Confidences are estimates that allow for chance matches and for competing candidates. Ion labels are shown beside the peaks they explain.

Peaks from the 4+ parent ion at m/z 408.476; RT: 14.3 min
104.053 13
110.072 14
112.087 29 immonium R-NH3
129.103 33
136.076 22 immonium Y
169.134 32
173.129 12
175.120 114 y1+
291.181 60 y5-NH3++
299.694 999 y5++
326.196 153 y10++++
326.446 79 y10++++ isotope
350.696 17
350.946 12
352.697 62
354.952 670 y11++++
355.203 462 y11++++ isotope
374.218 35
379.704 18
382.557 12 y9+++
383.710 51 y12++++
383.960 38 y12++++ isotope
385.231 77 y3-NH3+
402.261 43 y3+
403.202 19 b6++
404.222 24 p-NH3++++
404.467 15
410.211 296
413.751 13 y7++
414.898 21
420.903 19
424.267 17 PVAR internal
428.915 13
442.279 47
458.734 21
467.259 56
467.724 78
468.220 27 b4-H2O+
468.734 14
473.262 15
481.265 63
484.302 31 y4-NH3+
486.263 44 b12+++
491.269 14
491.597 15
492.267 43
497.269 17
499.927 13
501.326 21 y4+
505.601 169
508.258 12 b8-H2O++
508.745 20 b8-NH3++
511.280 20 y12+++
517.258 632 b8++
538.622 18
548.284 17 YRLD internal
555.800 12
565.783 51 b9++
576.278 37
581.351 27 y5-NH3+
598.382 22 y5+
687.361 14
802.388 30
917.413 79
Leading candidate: VDDRYRLDPVARR (confidence 0.99)
Explained intensity: 74%
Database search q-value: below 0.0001
Observed mass: 1629.875 Da
Residues whose order the peaks leave open: Y5-R6, L7-D8, A11-R12

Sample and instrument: Species: Desulfofundulus sp. TPOSR. Sample conditions: strain: TPOSR (DSM 110707); genome: GCF_011393055.1; material: cells; treatment: lactate (20 mM) as electron donor; time: mid-exponential phase. Cleaved with trypsin. Recorded with HCD fragmentation (instrument: Orbitrap Exploris 480).